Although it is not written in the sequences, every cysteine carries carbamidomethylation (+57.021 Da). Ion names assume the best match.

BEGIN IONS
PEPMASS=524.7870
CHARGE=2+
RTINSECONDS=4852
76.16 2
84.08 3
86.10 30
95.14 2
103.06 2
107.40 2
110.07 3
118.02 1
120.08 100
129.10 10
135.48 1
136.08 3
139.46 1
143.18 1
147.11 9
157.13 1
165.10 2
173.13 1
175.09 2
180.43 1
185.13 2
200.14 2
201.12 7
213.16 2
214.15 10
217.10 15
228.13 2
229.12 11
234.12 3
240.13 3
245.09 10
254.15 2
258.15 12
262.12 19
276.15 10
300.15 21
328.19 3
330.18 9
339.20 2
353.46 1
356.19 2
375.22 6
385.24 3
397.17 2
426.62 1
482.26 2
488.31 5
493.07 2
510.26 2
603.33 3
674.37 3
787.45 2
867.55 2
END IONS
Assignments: 147.11 is y1 | 276.15 is y2 | 375.22 is y3 | 488.31 is y4 | 603.33 is y5 | 674.37 is y6 | 787.45 is y7 | 262.12 is b2 | 129.10 is y1-H2O | 258.15 is y2-H2O | 245.09 is b2-NH3 | 234.12 is a2 | 157.13 is LA-CO internal | 185.13 is LA internal | 200.14 is NL-CO internal | 201.12 is DL-CO internal | 213.16 is LV internal | 228.13 is NL internal | 229.12 is DL internal | 300.15 is LAD internal | 328.19 is DLV internal | 84.08 is immonium K-NH3 | 86.10 is immonium L/I | 120.08 is immonium F
Sequences that fit:
* FNLADLVEK: 99%
Modifications: none; Molecular formula: C48H77N11O15; Theoretical neutral mass: 1047.5601 Da; Share of listed intensity explained: 77%; Cleavages seen: 7 of 8; Source protein: Aldehyde dehydrogenase 5, mitochondrial (ALD5, P40047); Protein positions: 111-119; Organism: Saccharomyces cerevisiae; Residues whose order the peaks leave open: F1-N2

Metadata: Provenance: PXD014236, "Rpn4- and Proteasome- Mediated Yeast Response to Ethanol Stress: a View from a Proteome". This one is from Saccharomyces cerevisiae. Recorded for this sample: medium: YPD. Enzymatic digestion was performed using trypsin. The measurements were made on Q Exactive HF.